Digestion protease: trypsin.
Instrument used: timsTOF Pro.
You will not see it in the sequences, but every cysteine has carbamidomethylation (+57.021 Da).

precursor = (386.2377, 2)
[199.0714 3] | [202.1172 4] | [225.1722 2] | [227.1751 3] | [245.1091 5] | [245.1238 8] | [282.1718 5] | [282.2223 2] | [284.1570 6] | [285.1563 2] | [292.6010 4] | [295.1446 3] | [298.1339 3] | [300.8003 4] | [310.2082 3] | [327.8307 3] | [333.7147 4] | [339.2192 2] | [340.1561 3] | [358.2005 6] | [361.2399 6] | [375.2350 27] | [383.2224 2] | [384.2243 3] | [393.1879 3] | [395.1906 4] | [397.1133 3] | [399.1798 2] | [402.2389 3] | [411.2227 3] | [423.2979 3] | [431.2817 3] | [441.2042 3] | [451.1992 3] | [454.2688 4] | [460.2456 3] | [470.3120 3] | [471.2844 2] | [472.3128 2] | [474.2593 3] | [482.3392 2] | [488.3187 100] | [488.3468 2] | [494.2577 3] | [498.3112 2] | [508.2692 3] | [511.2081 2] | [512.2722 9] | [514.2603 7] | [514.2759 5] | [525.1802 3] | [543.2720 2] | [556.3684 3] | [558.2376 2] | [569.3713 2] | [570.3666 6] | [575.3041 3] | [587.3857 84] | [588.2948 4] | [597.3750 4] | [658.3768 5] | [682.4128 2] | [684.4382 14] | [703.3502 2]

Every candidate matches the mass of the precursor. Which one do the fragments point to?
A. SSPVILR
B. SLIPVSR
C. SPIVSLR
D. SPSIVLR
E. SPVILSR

SPVILSR, listed as E. Count the b and y ions that match: 1 for A, 1 for B, 3 for C, 2 for D and 5 for E.

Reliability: very likely, 95%
Annotation:
227.18: int. IL
245.12: y2-17
284.16: b3
333.71: y6-18^2
375.24: y3
423.30: int. PVIL
470.31: y4-18
471.28: y4-17
488.32: y4
569.37: y5-18
570.37: y5-17
587.39: y5
684.44: y6